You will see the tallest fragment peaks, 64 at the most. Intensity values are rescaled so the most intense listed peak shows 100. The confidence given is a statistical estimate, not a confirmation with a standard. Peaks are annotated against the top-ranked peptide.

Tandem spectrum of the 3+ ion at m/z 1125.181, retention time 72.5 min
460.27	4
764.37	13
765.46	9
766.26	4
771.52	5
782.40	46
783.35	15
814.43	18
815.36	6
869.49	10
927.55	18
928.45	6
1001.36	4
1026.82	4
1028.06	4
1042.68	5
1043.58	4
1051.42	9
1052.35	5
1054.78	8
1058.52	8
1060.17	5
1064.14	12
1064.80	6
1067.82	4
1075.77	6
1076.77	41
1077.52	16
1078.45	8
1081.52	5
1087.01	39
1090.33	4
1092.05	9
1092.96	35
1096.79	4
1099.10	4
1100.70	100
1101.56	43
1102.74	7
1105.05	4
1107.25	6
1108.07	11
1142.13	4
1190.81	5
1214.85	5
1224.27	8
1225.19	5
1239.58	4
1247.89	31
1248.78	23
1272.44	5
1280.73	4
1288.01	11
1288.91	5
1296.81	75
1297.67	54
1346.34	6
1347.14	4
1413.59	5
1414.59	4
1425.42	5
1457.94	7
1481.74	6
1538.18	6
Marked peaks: 460.27 [y4], 814.43 [y7], 927.55 [y8], 1042.68 [y9], 1413.59 [y12], 771.52 [y13 2+], 869.49 [y15 2+], 1100.70 [y19 2+], 1296.81 [y22 2+], 1346.34 [y23 2+], 1425.42 [y25 2+], 1064.14 [y28 3+], 782.40 [b8], 1224.27 [b22 2+], 1142.13 [y20-H3PO4 2+], 764.37 [b8-H2O], 1247.89 [y21 2+ or y22-H3PO4 2+], 1288.01 [y22-H2O 2+ or y22-NH3 2+], 1092.96 [prec-H3PO4 3+], 783.35 [b8 isotope], 815.36 [y7 isotope], 928.45 [y8 isotope], 1043.58 [y9 isotope], 1414.59 [y12 isotope]
Peptide matches:
#1 SPPDQSAVPNT[Phospho]PPST[Phospho]PVKLEEDLPQEPTSR (tentative, 55%)
#2 SPPDQSAVPNT[Phospho]PPS[Phospho]TPVKLEEDLPQEPTSR (doubtful, 25%)
#3 SPPDQSAVPNTPPS[Phospho]T[Phospho]PVKLEEDLPQEPTSR (doubtful, 15%)
Species: Mus musculus

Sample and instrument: The sample material stems from Mus musculus. Sample details: material: hippocampus; time: 9 months of age; extract: TiO2-enriched phosphopeptides. The proteins were cleaved with trypsin. Instrument: LTQ Orbitrap Elite (fragmentation by CID). Low-resolution MS/MS; allow 0.5 m/z on fragment masses.